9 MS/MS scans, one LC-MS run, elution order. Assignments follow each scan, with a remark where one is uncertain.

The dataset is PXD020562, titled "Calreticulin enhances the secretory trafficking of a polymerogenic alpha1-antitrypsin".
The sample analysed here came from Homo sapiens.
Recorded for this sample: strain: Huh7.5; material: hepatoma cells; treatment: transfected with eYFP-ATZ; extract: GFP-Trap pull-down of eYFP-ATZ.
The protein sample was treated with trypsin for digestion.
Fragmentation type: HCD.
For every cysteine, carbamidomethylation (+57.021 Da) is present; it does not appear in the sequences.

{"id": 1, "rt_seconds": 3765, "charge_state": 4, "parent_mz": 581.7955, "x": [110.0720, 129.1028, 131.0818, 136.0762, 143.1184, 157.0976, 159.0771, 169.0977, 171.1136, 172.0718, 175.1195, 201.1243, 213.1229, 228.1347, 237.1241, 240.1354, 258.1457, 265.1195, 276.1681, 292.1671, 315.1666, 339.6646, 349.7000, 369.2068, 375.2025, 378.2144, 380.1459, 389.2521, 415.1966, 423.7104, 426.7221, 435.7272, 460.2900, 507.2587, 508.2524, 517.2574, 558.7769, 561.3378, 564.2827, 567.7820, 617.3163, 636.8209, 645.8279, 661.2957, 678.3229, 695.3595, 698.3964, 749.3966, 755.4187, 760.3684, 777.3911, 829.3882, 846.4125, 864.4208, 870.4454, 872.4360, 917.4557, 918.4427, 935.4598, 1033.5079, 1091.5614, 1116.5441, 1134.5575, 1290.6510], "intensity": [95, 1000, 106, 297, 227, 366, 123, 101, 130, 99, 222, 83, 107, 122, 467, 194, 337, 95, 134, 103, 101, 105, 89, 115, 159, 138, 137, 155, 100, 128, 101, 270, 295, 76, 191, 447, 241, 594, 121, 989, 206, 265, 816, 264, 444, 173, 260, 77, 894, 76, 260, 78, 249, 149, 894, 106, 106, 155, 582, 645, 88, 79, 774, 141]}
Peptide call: no reliable match

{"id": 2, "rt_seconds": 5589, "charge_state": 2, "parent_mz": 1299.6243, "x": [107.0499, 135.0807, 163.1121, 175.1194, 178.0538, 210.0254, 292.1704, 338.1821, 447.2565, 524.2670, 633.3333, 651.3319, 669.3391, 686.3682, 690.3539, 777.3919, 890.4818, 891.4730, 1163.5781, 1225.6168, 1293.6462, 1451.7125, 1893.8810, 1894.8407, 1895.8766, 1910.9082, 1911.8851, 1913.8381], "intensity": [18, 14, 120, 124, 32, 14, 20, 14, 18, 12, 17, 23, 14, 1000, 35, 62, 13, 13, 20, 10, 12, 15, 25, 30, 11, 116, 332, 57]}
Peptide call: GLRDMLNSSAMDIMYYTSPLYR with an M+1 precursor (low)
Interpreted peaks: 175.1194 y1 | 338.1821 y2 | 669.3391 b6-NH3 | 686.3682 b6 | 1893.8810 y16-H2O | 1894.8407 y16-NH3 | 1911.8851 y16

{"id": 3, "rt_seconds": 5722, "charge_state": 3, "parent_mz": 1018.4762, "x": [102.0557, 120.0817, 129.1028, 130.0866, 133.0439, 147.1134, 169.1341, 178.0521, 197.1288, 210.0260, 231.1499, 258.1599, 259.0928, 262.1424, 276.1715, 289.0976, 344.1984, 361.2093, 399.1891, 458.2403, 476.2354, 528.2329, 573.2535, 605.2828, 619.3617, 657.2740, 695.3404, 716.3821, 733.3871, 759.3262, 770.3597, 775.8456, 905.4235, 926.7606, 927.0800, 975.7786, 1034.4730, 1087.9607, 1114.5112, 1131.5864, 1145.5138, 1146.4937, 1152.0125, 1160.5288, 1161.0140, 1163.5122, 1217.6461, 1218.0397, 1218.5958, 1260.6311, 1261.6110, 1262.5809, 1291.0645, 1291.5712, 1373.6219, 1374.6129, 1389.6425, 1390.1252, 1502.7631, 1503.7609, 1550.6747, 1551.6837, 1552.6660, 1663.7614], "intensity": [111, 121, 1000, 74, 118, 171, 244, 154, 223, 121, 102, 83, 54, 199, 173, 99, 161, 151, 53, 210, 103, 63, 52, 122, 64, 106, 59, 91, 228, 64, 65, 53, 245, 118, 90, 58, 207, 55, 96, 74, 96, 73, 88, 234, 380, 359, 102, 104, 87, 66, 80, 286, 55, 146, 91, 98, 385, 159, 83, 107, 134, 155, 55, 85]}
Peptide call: KFPVFNPATEEELCQVEEGDKEDVDK with an M+1 precursor (fairly high)
Interpreted peaks: 102.0557 Imm-E | 120.0817 Imm-F | 129.1028 y1-H2O | 130.0866 y1-NH3 | 133.0439 Imm-C(cam) | 147.1134 y1 | 169.1341 int. PV-CO | 197.1288 int. PV | 258.1599 b2-H2O | 259.0928 int. EE | 262.1424 y2 | 276.1715 b2 | 289.0976 int. CQ | 344.1984 int. FPV | 361.2093 y3 | 399.1891 int. PATE | 458.2403 int. PVFN | 476.2354 y4 | 528.2329 int. PATEE | 573.2535 y10-H2O++ | 605.2828 y5 | 619.3617 b5 | 657.2740 int. PATEEE | 695.3404 b12++ | 716.3821 b6-NH3 | 733.3871 y6 | 775.8456 y13++ | 905.4235 y8 | 1034.4730 y9 | 1131.5864 b10 | 1145.5138 y10-H2O | 1146.4937 y10-NH3 | 1152.0125 b20-NH3++ | 1160.5288 b20++ | 1163.5122 y10 | 1260.6311 b11 | 1262.5809 y11 | 1291.0645 y22++ | 1291.5712 y22++ isotope | 1373.6219 y12-NH3 | 1502.7631 b13 | 1503.7609 b13 isotope | 1550.6747 y13 | 1551.6837 y13 isotope | 1663.7614 y14

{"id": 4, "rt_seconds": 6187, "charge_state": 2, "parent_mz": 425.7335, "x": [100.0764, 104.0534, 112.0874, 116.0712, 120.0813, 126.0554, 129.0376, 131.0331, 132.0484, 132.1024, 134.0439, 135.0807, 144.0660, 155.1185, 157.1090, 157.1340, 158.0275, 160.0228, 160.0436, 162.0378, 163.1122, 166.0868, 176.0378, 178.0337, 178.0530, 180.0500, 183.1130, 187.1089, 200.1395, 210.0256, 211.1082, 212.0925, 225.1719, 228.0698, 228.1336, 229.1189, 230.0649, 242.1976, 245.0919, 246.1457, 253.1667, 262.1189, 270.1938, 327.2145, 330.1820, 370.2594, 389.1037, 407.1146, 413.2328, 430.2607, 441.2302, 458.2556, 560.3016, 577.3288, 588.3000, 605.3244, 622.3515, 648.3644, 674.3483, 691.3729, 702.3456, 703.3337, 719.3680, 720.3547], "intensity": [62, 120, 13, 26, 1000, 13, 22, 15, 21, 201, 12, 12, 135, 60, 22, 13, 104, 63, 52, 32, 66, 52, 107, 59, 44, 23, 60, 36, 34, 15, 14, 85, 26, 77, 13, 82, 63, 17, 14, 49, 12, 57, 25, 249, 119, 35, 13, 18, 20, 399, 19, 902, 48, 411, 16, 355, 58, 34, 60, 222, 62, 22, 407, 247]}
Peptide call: RLGMFNI (high)
Interpreted peaks: 104.0534 Imm-M | 112.0874 Imm-R-NH3 | 120.0813 Imm-F | 132.1024 y1 | 228.1336 y2-H2O | 229.1189 y2-NH3 | 242.1976 a2 | 246.1457 y2 | 253.1667 b2-NH3 | 262.1189 int. FN | 270.1938 b2 | 327.2145 b3 | 430.2607 a4 | 441.2302 b4-NH3 | 458.2556 b4 | 577.3288 a5 | 588.3000 b5-NH3 | 605.3244 b5 | 691.3729 a6 | 702.3456 b6-NH3 | 719.3680 b6

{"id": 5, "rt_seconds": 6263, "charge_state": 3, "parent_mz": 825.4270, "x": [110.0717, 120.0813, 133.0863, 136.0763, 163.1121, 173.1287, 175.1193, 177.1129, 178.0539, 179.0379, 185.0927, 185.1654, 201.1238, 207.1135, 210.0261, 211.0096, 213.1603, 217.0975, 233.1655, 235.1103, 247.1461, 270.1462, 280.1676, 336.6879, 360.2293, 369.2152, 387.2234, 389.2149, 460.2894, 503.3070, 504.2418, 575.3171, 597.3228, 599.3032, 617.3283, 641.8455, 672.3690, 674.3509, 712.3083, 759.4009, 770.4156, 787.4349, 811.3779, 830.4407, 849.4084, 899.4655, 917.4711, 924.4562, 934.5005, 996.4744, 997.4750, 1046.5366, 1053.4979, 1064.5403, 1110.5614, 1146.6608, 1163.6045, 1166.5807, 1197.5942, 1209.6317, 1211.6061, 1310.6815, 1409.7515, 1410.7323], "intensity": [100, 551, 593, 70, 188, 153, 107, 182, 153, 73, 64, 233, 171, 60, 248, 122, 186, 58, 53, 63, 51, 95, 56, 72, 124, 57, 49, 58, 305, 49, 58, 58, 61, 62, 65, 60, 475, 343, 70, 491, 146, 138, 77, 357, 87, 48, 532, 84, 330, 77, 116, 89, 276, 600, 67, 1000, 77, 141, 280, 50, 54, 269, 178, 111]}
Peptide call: VTSVVFHPSQDLVFSASPDATIR with an M+1 precursor (fairly high)
Interpreted peaks: 110.0717 Imm-H | 120.0813 Imm-F | 173.1287 a2 | 175.1193 y1 | 185.0927 int. PS | 185.1654 int. LV-CO | 201.1238 b2 | 207.1135 int. FS-CO | 213.1603 int. LV | 217.0975 int. FS-H2O | 235.1103 int. FS | 247.1461 int. VF | 270.1462 b3-H2O | 336.6879 y6++ | 360.2293 int. LVF | 369.2152 b4-H2O | 387.2234 b4 | 460.2894 y4 | 575.3171 y5 | 599.3032 b11++ | 672.3690 y6 | 759.4009 y7 | 770.4156 b7 | 830.4407 y8 | 899.4655 y9-H2O | 917.4711 y9 | 1046.5366 y10-H2O | 1064.5403 y10 | 1163.6045 y11 | 1197.5942 b11 | 1310.6815 b12 | 1409.7515 b13

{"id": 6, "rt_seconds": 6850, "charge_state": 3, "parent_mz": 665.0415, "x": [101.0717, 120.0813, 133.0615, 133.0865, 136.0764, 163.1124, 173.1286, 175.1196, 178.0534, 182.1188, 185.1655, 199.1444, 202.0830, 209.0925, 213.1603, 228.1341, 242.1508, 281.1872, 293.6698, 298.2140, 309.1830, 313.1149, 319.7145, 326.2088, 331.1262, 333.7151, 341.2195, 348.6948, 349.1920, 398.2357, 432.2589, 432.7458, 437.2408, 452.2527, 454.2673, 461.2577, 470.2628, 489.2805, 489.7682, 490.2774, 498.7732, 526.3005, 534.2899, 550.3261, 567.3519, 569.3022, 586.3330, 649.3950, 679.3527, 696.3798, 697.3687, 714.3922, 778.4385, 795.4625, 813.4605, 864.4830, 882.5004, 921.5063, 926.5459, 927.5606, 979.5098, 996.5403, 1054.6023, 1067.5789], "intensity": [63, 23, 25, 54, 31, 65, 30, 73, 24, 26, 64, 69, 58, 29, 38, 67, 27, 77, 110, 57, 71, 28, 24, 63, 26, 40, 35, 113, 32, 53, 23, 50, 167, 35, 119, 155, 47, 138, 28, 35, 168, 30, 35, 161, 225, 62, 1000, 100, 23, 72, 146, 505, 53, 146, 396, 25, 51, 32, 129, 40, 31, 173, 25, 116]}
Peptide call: none found

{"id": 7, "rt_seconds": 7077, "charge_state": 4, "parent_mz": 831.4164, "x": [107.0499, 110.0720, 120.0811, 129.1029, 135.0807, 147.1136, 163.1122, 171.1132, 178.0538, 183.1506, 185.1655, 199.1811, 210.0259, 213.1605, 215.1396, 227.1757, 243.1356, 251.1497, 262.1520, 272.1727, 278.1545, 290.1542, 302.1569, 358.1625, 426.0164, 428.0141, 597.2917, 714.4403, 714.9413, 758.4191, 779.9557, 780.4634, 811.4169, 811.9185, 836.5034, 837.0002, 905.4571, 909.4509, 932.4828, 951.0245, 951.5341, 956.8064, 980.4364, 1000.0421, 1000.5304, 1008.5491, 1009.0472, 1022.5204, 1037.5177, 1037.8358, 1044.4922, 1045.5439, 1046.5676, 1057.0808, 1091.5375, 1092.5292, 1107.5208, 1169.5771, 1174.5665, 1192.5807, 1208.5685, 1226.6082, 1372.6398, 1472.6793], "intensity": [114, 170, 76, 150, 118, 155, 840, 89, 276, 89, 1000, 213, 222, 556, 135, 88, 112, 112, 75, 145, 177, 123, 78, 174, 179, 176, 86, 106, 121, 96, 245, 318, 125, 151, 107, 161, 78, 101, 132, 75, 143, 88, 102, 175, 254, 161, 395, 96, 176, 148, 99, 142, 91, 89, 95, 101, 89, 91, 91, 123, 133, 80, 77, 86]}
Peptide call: VILEDVAMLHIKPDQFTYTSDHFETIMK with an M+1 precursor (fairly high)
Interpreted peaks: 110.0720 Imm-H | 120.0811 Imm-F | 129.1029 y1-H2O | 147.1136 y1 | 185.1655 a2 | 213.1605 b2 | 278.1545 y2 | 302.1569 int. VAM | 358.1625 int. LED | 905.4571 y7 | 1044.4922 y17++ | 1092.5292 y18-NH3++ | 1107.5208 y9 | 1169.5771 y19++ | 1208.5685 y10 | 1472.6793 y12

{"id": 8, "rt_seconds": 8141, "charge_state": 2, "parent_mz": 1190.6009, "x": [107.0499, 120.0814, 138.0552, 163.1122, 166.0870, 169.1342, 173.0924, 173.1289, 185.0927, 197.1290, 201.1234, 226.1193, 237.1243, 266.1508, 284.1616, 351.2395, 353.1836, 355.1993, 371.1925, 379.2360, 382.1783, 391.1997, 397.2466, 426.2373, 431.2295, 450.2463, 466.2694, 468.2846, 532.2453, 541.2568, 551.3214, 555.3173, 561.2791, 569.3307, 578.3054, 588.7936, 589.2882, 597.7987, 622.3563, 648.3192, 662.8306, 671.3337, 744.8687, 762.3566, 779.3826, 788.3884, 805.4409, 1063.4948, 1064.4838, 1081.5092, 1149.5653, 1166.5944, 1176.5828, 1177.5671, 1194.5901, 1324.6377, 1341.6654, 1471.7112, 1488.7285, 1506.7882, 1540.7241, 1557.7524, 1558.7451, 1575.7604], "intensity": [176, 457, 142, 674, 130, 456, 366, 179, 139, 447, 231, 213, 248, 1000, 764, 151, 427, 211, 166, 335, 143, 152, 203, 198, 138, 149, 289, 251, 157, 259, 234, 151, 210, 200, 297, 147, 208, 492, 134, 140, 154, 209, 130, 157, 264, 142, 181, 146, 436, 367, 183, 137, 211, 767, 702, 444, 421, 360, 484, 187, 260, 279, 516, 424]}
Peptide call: QLAHQSNSTNIFFSPVSIATAF (fairly high)
Interpreted peaks: 120.0814 Imm-F | 166.0870 y1 | 169.1342 int. PV-CO | 173.0924 int. AT | 173.1289 int. SI-CO | 185.0927 int. SP | 197.1290 int. PV | 201.1234 int. SI | 237.1243 y2 | 266.1508 int. SPV-H2O | 284.1616 int. SPV | 371.1925 int. SPVS | 382.1783 int. FFS | 391.1997 y4-H2O | 397.2466 int. PVSI | 431.2295 int. FSPV | 450.2463 b4 | 468.2846 int. PVSIA | 561.2791 b5-NH3 | 569.3307 int. PVSIAT | 578.3054 b5 | 588.7936 b11-H2O++ | 589.2882 b11-NH3++ | 597.7987 b11++ | 648.3192 b6-NH3 | 671.3337 b12++ | 744.8687 b13++ | 762.3566 b7-NH3 | 779.3826 b7 | 788.3884 b14++ | 805.4409 y8 | 1063.4948 b10-H2O | 1064.4838 b10-NH3 | 1081.5092 b10 | 1166.5944 a11 | 1176.5828 b11-H2O | 1177.5671 b11-NH3 | 1194.5901 b11 | 1324.6377 b12-NH3 | 1341.6654 b12 | 1471.7112 b13-NH3 | 1488.7285 b13 | 1557.7524 b14-H2O | 1558.7451 b14-NH3 | 1575.7604 b14

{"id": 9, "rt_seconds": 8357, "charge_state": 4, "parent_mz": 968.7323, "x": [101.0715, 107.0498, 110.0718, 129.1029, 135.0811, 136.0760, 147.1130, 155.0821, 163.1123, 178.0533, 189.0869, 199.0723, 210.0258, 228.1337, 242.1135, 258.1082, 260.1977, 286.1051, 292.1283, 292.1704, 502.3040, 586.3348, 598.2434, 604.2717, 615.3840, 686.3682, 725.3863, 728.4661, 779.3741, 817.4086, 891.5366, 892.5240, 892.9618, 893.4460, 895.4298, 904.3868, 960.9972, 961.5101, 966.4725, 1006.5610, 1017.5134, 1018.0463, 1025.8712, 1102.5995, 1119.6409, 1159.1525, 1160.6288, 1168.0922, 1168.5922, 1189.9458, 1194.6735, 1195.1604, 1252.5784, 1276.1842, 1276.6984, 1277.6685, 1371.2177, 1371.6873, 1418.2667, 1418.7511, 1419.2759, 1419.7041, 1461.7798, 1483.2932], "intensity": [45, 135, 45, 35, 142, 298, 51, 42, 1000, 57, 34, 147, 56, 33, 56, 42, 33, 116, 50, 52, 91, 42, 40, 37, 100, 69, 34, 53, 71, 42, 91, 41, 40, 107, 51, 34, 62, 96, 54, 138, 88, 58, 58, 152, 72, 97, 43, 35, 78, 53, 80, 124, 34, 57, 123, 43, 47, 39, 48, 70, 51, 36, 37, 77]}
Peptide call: DTSPGSAYQ(deam)EGGGLYALGLIHANHGGDIIDYLLNQLK (very low) or DTSPGSAYQEGGGLYALGLIHANHGGDIIDYLLNQLK with an M+1 precursor (very low) or DTSPGSAYQEGGGLYALGLIHAN(deam)HGGDIIDYLLNQLK (very low)
Interpreted peaks (first sequence): 101.0715 Imm-Q | 110.0718 Imm-H | 129.1029 y1-H2O | 136.0760 Imm-Y | 147.1130 y1 | 189.0869 a2 | 199.0723 b2-H2O | 228.1337 int. GGL | 242.1135 int. SPG | 260.1977 y2 | 286.1051 b3-H2O | 502.3040 y4 | 598.2434 b7-H2O | 615.3840 y5 | 728.4661 y6 | 891.5366 y7 | 892.9618 y34++++ | 960.9972 y17++ | 1006.5610 y8 | 1102.5995 y20++ | 1119.6409 y9 | 1159.1525 y21++ | 1194.6735 y22++ | 1276.1842 y23++ | 1418.2667 y27++ | 1461.7798 y13